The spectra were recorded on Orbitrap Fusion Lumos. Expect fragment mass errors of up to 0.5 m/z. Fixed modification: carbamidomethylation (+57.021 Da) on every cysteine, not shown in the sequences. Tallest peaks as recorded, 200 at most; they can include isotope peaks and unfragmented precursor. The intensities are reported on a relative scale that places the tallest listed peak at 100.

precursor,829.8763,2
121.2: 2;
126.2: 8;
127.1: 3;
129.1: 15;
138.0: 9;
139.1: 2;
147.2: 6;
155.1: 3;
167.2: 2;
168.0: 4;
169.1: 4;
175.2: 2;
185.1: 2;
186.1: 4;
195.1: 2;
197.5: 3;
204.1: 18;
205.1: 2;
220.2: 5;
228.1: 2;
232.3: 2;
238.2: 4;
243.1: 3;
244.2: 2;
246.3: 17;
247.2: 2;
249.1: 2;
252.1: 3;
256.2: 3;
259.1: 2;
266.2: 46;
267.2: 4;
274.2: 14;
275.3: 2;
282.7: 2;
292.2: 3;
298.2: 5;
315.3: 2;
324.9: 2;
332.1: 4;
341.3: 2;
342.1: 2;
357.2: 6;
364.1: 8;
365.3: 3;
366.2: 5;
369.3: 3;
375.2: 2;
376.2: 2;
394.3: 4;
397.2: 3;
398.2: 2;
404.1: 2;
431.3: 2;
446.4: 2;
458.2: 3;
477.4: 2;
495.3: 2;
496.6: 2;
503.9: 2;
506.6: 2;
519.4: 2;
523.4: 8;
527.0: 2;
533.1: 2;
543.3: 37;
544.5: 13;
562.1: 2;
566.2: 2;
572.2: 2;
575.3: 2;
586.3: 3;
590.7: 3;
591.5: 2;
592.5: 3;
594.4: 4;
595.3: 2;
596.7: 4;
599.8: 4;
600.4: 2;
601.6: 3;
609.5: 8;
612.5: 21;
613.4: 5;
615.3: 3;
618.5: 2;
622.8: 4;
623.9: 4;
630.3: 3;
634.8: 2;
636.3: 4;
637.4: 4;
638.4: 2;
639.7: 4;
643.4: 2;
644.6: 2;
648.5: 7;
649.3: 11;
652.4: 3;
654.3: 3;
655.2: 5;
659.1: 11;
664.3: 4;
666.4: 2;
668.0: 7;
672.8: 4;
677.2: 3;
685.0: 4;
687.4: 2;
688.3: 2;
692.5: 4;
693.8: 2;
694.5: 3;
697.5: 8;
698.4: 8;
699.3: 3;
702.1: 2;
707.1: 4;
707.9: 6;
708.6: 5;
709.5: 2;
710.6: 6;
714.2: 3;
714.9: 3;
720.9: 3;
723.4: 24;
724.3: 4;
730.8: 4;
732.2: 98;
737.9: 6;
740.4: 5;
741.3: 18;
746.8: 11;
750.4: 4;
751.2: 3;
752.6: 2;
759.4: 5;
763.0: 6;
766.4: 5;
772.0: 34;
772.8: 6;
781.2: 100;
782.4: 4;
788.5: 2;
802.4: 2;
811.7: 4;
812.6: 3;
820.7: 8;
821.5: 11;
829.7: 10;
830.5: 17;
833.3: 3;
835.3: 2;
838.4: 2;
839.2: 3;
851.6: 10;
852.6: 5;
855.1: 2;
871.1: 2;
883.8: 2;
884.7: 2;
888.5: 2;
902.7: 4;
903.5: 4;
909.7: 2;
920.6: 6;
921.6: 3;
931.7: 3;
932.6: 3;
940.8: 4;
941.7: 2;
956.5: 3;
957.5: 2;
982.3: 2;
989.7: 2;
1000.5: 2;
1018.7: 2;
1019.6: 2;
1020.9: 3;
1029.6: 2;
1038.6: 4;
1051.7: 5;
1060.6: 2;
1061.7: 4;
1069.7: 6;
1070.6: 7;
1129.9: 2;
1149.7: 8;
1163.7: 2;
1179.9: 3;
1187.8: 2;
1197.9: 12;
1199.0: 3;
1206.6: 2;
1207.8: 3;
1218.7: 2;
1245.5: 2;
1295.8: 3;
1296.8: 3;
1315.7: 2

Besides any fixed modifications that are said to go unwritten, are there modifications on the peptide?
Yes, namely phosphorylation on S1 and phosphorylation on S9.

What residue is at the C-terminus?
Lysine (K).

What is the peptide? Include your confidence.
S[Phospho]PVKEEAKS[Phospho]PAEVK
ID confidence: 0.99

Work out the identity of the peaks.
129.1  y1-18
147.2  y1
167.2  b2-98
246.3  y2
266.2  b3-98
364.1  b3
375.2  y3
394.3  b4-98
446.4  y4
523.4  b5-98
543.3  y5
544.5  y5+i
612.5  y6-98
613.4  y6-98+i
652.4  b6-98
697.5  y13-98^2
723.4  b7-98
724.3  b7-98+i
732.2  b6-18
746.8  y13^2
750.4  b6
781.2  precursor-98^2
838.4  y7
851.6  b8-98
852.6  b8-98+i
1038.6  y9
1069.7  y10-98
1149.7  y10-18
1197.9  y11-98
1199.0  y11-98+i
1315.7  b12-98

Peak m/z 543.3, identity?
Identity of m/z 543.3: y5 - the last 5 residues (PAEVK), charge 1+.

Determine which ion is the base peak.
m/z 781.2 is assigned as precursor-98^2, that is, the whole peptide after loss of phosphoric acid.

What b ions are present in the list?
b3 and b6.